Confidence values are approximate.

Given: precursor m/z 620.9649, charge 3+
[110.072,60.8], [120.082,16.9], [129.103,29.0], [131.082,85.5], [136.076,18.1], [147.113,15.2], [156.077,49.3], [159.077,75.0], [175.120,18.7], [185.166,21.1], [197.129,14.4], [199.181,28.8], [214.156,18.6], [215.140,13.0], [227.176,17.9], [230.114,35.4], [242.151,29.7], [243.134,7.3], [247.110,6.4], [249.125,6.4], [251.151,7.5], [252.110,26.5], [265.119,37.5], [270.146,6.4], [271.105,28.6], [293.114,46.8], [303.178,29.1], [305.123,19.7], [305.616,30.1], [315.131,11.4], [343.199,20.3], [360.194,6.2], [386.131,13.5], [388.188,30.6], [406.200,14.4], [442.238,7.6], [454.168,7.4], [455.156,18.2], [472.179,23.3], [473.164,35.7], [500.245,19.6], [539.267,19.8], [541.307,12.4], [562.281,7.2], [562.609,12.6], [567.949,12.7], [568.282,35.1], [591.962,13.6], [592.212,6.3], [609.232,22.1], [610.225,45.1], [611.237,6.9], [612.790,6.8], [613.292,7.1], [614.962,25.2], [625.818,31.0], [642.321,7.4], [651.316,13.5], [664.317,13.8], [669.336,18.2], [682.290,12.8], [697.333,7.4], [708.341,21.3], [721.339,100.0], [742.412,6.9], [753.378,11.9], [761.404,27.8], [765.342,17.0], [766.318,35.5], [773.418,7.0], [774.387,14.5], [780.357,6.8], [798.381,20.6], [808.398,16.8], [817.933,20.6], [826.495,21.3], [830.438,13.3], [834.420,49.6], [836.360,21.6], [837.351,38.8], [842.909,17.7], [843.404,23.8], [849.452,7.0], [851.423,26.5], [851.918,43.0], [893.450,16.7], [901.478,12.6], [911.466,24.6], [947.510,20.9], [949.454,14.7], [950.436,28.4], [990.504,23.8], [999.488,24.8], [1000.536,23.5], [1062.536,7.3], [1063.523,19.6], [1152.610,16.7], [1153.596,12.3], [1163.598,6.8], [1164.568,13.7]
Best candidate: SASSLNHTILAGVHSN(deam)DH, 0.99
PTMs: deamidation on N16 | Elemental formula: C77H121N25O29 | Precursor mass error: -1.8 ppm | Backbone bonds with an ion: 16 of 17 | From protein: Lysophosphatidic acid receptor 1 (LPAR1, Q92633) | Position in protein: 344-361 | Taxon: Homo sapiens | Observed mass: 1859.873 Da | Stretches of unproven order: S4-L5
Annotated peaks:
156.077,y1
271.105,y2
386.131,y3
473.164,y4
610.225,y5
305.616,y5^2+
766.318,y7
837.351,y8
950.436,y9
1063.523,y10
1164.568,y11
651.316,y12^2+
708.341,y13^2+
808.398,y15^2+
539.267,y15^3+
851.918,y16^2+
568.282,y16^3+
591.962,y17^3+
159.077,b2
697.333,b7
798.381,b8
911.466,b9
1152.610,b12
455.156,y4-H2O
592.212,y5-H2O
642.321,y12-H2O^2+
842.909,y16-H2O^2+
843.404,y16-NH3^2+
315.131,b4-H2O
780.357,b8-H2O
893.450,b9-H2O
131.082,a2
669.336,a7
614.962,p-H2O^3+
197.129,internal TI-H2O
199.181,internal IL-CO
215.140,internal TI
227.176,internal IL
242.151,internal LAG
252.110,internal NH
110.072,imm. H

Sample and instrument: The origin of the sample is Homo sapiens. Which fragmentation method? HCD.